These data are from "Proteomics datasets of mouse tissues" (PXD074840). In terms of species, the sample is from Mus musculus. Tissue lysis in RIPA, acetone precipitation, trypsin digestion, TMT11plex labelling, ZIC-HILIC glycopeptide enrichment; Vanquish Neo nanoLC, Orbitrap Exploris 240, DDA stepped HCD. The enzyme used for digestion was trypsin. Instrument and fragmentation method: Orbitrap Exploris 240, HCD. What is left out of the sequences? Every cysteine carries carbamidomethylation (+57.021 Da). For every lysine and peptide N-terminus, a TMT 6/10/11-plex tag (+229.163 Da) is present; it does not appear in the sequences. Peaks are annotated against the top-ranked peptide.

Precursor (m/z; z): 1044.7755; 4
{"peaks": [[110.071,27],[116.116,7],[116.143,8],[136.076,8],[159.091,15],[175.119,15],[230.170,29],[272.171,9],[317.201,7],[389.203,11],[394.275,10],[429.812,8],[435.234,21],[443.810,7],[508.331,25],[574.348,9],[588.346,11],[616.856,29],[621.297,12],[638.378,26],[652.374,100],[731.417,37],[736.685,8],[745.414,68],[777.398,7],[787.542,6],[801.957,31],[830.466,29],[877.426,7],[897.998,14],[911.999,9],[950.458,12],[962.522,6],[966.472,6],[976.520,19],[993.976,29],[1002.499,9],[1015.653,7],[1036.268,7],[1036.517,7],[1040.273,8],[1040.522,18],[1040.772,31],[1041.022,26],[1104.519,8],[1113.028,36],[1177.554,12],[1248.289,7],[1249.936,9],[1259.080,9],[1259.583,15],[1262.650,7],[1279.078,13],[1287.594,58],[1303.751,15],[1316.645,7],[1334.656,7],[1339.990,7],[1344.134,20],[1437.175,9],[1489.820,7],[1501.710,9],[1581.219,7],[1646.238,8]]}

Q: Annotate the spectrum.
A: 652.37 b8(2+), 745.41 b9(2+), 1287.59 y21(2+), 1113.03 y18(2+), 801.96 b10(2+), 1040.77 prec-NH3(4+) isotope, 230.17 cleaved tag, 616.86 b7(2+), 830.47 b11(2+), 993.98 y16(2+), 110.07 H immonium, 1041.02 prec-NH3(4+) 2nd isotope, 508.33 b5(2+), 435.23 y3, 1344.13 y22(2+), 976.52 b13(2+), 1040.52 prec-NH3(4+), 1259.58 y20(2+) isotope, 1303.75 b8, 159.09 W immonium, 175.12 y1, 1279.08 y21-NH3(2+), 950.46 y15(2+), 1177.55 y19(2+), 621.30 y5, 588.35 b6(2+), 389.20 y6(2+), 394.28 b3(2+), 272.17 y2, 1437.18 y23(2+), 912.00 b12(2+), 1002.50 y8-NH3, 1259.08 y20(2+), 136.08 Y immonium, 1104.52 y18-NH3(2+), 1040.27 prec-H2O(4+), 317.20 b1, 443.81 b4(2+), 1262.65 y10-NH3, 777.40 y6, 1015.65 b5, 1489.82 b9, 1334.66 b30(3+), 1581.22 y26(2+), 787.54 b3, 966.47 b21(3+)

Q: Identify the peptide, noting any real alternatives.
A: SLKVECGAWIGYEHTSFCGQQFILERGEYPR 99%